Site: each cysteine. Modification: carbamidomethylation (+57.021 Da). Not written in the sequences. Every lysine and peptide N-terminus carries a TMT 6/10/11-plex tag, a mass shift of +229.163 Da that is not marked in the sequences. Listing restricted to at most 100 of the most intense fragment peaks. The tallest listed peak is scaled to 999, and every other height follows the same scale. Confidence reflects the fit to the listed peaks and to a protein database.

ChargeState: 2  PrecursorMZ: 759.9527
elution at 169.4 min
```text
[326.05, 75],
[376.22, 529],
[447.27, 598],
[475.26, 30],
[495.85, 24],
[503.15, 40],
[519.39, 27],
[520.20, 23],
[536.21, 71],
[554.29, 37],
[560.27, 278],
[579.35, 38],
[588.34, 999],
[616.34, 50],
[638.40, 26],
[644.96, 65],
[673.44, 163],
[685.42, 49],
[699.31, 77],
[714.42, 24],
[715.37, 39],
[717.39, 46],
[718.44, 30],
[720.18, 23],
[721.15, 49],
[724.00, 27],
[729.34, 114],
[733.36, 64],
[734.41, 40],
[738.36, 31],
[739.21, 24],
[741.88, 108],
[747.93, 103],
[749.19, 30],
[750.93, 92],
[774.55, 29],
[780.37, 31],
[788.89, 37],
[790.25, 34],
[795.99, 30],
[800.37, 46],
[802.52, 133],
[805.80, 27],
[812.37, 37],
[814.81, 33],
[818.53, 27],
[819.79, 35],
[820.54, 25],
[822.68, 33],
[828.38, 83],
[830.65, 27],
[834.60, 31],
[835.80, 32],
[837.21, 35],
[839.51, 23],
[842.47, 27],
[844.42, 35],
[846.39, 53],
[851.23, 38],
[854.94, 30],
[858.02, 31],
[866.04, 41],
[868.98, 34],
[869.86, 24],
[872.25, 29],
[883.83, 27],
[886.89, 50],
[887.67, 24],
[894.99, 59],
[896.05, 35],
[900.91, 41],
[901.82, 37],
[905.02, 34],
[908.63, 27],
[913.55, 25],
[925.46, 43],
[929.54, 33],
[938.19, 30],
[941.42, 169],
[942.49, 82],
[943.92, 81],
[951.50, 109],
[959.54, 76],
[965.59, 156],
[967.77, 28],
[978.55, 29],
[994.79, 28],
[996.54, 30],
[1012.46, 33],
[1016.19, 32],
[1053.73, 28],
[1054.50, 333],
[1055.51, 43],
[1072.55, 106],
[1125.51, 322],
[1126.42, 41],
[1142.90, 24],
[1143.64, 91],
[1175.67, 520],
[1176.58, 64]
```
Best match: LCGEIVELK, probability 0.70 or LCGIEVELK, probability 0.05
Two adjacent residues could be the other way round.
Assignments under the best match:
* 376.22 = y1
* 1125.51 = b8-H2O
* 560.27 = b3
* 802.52 = b5
* 750.93 = p-H2O++
* 1143.64 = b8
* 959.54 = y6
* 717.39 = y4
* 1126.42 = b8-H2O isotope
* 1012.46 = b7-H2O
* 475.26 = a2

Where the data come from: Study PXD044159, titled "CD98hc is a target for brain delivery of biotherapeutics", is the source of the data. Source organism: Homo sapiens. The proteins underwent trypsin digestion. Fragmentation: CID; instrument: Orbitrap Fusion. MS2 resolution: low (0.5 m/z tolerance).